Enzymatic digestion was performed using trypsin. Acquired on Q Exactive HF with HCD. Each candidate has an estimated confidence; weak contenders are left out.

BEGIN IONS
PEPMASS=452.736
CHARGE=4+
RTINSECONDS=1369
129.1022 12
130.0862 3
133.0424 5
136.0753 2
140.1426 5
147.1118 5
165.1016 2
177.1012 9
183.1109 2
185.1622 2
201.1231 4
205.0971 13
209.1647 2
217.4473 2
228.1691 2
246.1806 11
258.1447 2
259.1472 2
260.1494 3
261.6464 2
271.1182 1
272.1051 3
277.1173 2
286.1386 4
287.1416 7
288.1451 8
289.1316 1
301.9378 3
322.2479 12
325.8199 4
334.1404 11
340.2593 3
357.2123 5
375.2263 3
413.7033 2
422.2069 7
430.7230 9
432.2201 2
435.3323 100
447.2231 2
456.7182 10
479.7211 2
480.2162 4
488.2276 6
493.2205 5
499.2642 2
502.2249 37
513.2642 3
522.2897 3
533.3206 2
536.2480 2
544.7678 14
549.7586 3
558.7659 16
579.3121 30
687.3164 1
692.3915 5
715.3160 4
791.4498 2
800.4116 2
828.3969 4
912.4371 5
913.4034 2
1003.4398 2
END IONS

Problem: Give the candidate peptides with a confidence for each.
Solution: C[+57.0215]KAERPTC[+57.0215]LLGFEVK
P(correct): 0.99

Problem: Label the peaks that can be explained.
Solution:
* 129.1022 = y1-H2O
* 130.0862 = y1-NH3
* 133.0424 = a1
* 147.1118 = y1
* 228.1691 = y2-H2O
* 246.1806 = y2
* 261.6464 = y4(2+)
* 271.1182 = b2-H2O
* 272.1051 = b2-NH3
* 289.1316 = b2
* 334.1404 = int GFE
* 357.2123 = y3-H2O
* 375.2263 = y3
* 422.2069 = b7(2+)
* 447.2231 = int LGFE
* 493.2205 = b8-H2O(2+)
* 502.2249 = b8(2+)
* 522.2897 = y4
* 549.7586 = b9-H2O(2+)
* 558.7659 = b9(2+)
* 579.3121 = y5
* 692.3915 = y6
* 1003.4398 = b8

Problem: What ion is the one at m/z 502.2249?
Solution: The signal at m/z 502.2249 corresponds to b8(2+), namely the first 8 residues (CKAERPTC), charge 2+.

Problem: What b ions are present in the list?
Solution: b2, b7, b8 and b9.

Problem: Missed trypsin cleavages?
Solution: 1, on the C-terminal side of K2.